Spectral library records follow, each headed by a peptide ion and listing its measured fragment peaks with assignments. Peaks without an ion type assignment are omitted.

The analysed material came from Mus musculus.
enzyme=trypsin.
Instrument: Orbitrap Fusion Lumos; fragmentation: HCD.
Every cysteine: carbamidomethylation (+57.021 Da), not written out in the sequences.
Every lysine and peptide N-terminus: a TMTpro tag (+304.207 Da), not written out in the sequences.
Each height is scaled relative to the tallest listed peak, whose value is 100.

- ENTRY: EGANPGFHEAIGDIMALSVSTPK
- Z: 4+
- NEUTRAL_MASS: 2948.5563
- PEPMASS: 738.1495
m/z	intensité	attribution
104.053	12	immonium M
120.081	4	immonium F
212.103	4	internal-NP
269.125	6	internal-NPG
274.690	18	y2 2+
305.215	5	whole tag
451.320	24	y1
548.373	100	y2
557.784	4	b8 2+
622.305	14	b9 2+
649.421	8	y3
657.824	19	b10 2+
676.360	10	b4
714.367	14	b11 2+
714.868	18	b11 2+ isotope
736.453	18	y4
742.877	4	b12 2+
743.380	4	b12 2+ isotope
800.391	68	b13 2+
800.892	89	b13 2+ isotope
856.932	42	b14 2+
857.434	71	b14 2+ isotope
922.454	15	b15 2+
922.954	30	b15 2+ isotope
957.971	12	b16 2+
958.473	25	b16 2+ isotope
977.504	6	b7
//
Reliability: 99%

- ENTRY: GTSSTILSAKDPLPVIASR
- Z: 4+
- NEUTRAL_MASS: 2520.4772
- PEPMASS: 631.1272
m/z	intensité	attribution
169.134	10	internal-PV-CO
175.119	8	y1
183.149	9	internal-PL-CO
197.129	12	internal-PV
211.144	6	internal-PL
305.215	16	whole tag
321.701	12	y6 2+
333.188	6	y3
446.273	17	y4
463.284	11	b2
545.340	8	y5
548.337	11	internal-KD
550.317	15	b3
591.382	14	internal-SAK
619.338	15	b4-H2O
637.348	16	b4
642.394	88	y6
700.434	18	y10 2+
704.464	6	internal-LSAK
706.407	37	internal-SAKD
710.401	8	a5
720.386	64	b5-H2O
735.953	12	y11 2+
736.454	12	y11 2+ isotope
738.396	87	b5
755.479	6	y7
777.972	6	b10 2+
779.469	51	y12 2+
823.488	6	a6
833.470	9	b6-H2O
835.488	20	b11 2+
836.006	34	y13 2+
851.480	45	b6
852.535	100	y8
967.559	19	y9
//
Reliability: 99%